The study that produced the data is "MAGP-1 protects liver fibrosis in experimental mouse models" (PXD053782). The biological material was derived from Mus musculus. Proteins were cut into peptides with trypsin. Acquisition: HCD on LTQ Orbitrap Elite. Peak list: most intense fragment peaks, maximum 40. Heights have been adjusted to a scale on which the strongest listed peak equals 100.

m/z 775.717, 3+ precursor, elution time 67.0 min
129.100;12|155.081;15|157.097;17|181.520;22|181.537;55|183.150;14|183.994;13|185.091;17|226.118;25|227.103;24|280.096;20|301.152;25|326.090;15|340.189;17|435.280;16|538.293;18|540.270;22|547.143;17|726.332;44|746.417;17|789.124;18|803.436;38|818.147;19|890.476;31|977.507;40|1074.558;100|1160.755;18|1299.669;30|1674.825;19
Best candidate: NSVPELEAADPGAPSSGPVDLFR
Probability: 0.90
PTMs: none
Elemental formula: C101H157N27O36
Explained intensity: 57%
Bond coverage: 7 of 22
Source protein: Leukocyte receptor cluster member 1 homolog (Leng1, Q9DB98)
Taxon: Mus musculus
Order not fixed by the main ion series: N1-V3, P4-D10, P11-A13, P18-R23
Labelled peaks: {"155.081": "internal-PG", "157.097": "internal-PS-CO", "185.091": "internal-PS", "226.118": "internal-PGA", "227.103": "internal-PE", "301.152": "b3+", "340.189": "internal-PEL", "540.270": "internal-PELEA", "746.417": "y6+", "803.436": "y7+", "890.476": "y8+", "977.507": "y9+", "1074.558": "y10+", "1299.669": "y13+"}